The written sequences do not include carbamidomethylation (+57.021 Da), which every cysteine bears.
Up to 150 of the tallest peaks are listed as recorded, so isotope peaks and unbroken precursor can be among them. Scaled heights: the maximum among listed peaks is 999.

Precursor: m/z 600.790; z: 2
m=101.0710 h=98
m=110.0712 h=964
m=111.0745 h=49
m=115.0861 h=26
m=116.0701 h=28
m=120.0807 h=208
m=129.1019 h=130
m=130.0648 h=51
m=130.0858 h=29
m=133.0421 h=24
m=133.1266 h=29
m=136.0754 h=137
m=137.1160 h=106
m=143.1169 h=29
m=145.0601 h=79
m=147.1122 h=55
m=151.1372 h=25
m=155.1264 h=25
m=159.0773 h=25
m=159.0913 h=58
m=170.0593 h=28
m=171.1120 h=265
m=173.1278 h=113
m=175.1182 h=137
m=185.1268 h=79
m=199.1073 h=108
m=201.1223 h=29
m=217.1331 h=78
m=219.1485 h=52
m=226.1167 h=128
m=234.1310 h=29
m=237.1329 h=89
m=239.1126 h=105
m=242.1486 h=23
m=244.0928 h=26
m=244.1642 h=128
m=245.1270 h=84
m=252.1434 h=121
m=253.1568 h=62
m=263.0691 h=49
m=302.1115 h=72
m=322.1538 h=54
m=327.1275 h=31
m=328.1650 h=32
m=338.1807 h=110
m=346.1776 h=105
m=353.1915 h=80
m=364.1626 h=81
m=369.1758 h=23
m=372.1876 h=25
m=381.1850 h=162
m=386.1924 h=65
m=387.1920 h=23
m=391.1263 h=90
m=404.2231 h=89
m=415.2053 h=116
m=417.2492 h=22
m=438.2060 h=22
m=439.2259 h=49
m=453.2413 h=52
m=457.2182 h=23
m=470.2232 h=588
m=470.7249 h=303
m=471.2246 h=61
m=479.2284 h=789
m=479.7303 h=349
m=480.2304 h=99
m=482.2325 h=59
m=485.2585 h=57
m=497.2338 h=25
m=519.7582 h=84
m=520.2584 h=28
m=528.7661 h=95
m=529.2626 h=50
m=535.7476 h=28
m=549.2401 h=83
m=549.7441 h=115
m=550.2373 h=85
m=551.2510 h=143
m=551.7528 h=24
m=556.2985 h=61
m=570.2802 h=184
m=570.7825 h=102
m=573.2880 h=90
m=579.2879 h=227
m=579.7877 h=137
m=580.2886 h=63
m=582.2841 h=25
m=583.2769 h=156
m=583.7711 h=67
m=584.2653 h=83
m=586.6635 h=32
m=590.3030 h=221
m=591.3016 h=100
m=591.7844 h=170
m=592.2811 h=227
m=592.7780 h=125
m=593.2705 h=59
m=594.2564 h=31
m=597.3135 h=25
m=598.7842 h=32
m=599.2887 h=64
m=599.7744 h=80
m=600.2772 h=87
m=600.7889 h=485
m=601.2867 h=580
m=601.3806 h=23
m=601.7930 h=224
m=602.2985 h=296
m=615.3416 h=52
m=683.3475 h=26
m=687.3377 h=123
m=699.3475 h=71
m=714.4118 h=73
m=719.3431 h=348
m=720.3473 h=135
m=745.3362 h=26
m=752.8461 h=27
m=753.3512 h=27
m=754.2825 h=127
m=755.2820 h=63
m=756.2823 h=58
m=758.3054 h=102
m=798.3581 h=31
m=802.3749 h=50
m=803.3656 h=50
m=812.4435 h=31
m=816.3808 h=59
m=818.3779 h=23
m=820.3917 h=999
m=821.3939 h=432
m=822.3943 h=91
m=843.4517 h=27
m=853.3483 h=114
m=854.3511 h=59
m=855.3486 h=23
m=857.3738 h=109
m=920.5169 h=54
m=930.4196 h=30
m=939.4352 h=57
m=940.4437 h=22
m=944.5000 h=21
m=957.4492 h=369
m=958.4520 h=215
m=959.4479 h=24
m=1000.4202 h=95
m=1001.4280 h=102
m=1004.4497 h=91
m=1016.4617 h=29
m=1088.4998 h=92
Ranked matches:
  (carb)-TVHTEWTQR	secure, 99%
Modified residues: carbamylation on the N-terminus | Formula: C51H77N17O17 | Matched intensity: 59% | Source protein: Acylamino-acid-releasing enzyme (APEH, P13798) | Residues: 45-53 | Measured neutral mass: 1199.565 Da
Ions assigned:
- 175.1182: y1 +R
- 404.2231: y3 +TQ
- 590.3030: y4 +W
- 719.3431: y5 +E
- 820.3917: y6 +T
- 957.4492: y7 +H
- 479.2284: y7++
- 528.7661: y8++ +V
- 145.0601: b1 +(carb)-T
- 381.1850: b3 +VH
- 482.2325: b4 +T
- 802.3749: y6-H2O
- 803.3656: y6-NH3
- 939.4352: y7-H2O
- 470.2232: y7-H2O++
- 519.7582: y8-H2O++
- 226.1167: b2-H2O
- 593.2705: b5-H2O
- 353.1915: a3
- 591.7844: precursor-H2O++
- 592.2811: precursor-NH3++
- 600.7889: precursor++
- 237.1329: VH internal
- 239.1126: HT internal
- 338.1807: VHT internal
- 101.0710: imm Q
- 110.0712: imm H
- 159.0913: imm W
- 111.0745: imm H 13C
- 470.7249: y7-H2O++ 13C
- 471.2246: y7-H2O++ 13C2
- 479.7303: y7++ 13C
- 480.2304: y7++ 13C2
- 520.2584: y8-H2O++ 13C
- 529.2626: y8++ 13C
- 591.3016: y4 13C
- 592.7780: precursor-NH3++ 13C
- 601.2867: precursor++ 13C
- 601.7930: precursor++ 13C2
- 602.2985: precursor++ 13C3
- 720.3473: y5 13C
- 821.3939: y6 13C
- 822.3943: y6 13C2
- 940.4437: y7-H2O 13C
- 958.4520: y7 13C
- 959.4479: y7 13C2

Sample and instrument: Species: Homo sapiens. Experimental condition: extract: whole proteome; method: triplex SILAC (light/medium/heavy), basic reversed-phase fractionation, Q Exactive; silac mix: light lenalidomide 1 uM, medium lenalidomide 10 uM, heavy DMSO; fraction: 17. Proteolysis: trypsin. Frag. method: HCD.